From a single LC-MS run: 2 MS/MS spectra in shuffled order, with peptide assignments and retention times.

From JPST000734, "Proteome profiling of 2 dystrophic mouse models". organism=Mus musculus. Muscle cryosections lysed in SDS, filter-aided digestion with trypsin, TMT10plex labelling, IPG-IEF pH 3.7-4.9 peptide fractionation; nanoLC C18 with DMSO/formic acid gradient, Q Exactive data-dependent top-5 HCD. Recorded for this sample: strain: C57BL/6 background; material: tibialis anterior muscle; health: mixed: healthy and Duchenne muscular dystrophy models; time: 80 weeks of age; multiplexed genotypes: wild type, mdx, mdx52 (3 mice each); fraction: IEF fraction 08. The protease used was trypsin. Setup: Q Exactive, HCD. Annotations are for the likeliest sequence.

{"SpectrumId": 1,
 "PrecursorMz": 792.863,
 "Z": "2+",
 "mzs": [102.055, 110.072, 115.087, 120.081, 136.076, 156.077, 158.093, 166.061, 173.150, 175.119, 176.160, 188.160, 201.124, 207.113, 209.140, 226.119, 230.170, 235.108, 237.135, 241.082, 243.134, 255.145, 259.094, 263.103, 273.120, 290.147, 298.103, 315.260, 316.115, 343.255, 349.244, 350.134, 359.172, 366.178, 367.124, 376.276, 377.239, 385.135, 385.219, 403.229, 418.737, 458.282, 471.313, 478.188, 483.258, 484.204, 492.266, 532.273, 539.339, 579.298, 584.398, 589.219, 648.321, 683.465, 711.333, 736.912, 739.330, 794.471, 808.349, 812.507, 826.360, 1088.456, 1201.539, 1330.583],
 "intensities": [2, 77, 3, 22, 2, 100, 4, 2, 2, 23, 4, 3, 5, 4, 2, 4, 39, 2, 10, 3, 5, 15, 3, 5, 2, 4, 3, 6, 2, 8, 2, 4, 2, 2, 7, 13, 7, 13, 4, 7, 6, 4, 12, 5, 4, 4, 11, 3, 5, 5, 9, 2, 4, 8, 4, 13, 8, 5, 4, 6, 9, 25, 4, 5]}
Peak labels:
156.077	y1 +H
255.145	y2 +V
377.239	b1 +(+229.16)-F
492.266	b2 +D
579.298	b3 +S
739.330	b4 +C(+57.02)
826.360	b5 +S
1088.456	b7 +FD
1201.539	b8 +L
1330.583	b9 +E
237.135	y2-H2O
366.178	y3-H2O
808.349	b5-H2O
349.244	a1
711.333	a4
207.113	int. SF-CO
235.108	int. SF
243.134	int. LE
263.103	int. FD
350.134	int. SFD
102.055	imm(E)
110.072	imm(H)
120.081	imm(F)
230.170	intact tag
Call: (+229.16)-FDSC(+57.02)SFDLEVH [very high, 99%]
Retention time: 52.3 min

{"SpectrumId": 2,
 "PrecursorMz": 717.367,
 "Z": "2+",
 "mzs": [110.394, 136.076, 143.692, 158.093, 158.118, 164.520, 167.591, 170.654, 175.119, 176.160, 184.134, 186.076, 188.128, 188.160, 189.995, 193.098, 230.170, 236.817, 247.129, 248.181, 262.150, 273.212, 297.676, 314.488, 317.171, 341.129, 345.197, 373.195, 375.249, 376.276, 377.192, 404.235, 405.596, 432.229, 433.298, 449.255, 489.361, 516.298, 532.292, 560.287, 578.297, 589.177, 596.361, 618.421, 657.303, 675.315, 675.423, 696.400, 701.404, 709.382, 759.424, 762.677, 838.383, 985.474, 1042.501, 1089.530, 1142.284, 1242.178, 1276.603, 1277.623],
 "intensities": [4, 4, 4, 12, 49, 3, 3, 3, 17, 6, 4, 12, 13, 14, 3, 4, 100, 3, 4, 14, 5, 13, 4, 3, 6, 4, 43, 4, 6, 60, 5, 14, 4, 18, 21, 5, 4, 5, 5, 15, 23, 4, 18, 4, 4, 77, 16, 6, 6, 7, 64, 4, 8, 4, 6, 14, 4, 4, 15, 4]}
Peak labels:
376.276	y1 +K(+229.16)
433.298	y2 +G
596.361	y3 +Y
759.424	y4 +Y
345.197	b1 +(+229.16)-D
432.229	b2 +S
560.287	b3 +Q
675.315	b4 +N(+0.98)
838.383	b5 +Y
657.303	b4-H2O
404.235	a2
532.292	a3
136.076	imm(Y)
230.170	intact tag
Call: (+229.16)-DSQN(+0.98)YYGK(+229.16) [very high, 99%]
Retention time: 26.9 min